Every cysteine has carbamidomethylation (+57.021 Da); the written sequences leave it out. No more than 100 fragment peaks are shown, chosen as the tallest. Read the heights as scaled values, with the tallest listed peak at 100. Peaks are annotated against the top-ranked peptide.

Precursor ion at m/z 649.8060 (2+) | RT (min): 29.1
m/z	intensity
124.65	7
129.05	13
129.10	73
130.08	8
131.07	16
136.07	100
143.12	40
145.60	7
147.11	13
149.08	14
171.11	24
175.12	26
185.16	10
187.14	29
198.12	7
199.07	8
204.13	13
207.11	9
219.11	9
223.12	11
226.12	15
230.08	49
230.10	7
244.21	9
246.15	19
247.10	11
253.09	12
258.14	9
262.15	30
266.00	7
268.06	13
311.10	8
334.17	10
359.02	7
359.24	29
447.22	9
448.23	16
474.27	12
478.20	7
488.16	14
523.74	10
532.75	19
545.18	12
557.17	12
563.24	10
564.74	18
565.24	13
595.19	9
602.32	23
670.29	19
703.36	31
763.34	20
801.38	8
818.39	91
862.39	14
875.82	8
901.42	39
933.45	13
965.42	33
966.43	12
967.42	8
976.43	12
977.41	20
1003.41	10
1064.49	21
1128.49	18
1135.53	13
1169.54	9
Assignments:
ion	m/z
y1	175.12
y2	246.15
y3	359.24
y4	474.27
y5	602.32
y6	703.36
y7	818.39
y8	965.42
y9	1128.49
y9++	564.74
b2	171.11
b3	334.17
y8-CH4SO	901.42
y9-CH4SO++	532.75
a2	143.12
imm(Y)	136.07
Proposed peptide: VAYM[+15.9949]DTQDIAR, almost certain
Mods: oxidation on M4
Formula: C54H87N15O20S
Precursor error: +0.2 ppm
Matched intensity: 42%
Backbone bonds with an ion: 9 of 10
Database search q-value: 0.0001
Observed mass: 1297.597 Da
Order not fixed by the main ion series: V1-A2

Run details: The sample under study is from Arabidopsis thaliana. Peptides were generated by digestion with trypsin. The instrument was Orbitrap Exploris 480, and the fragmentation method was HCD.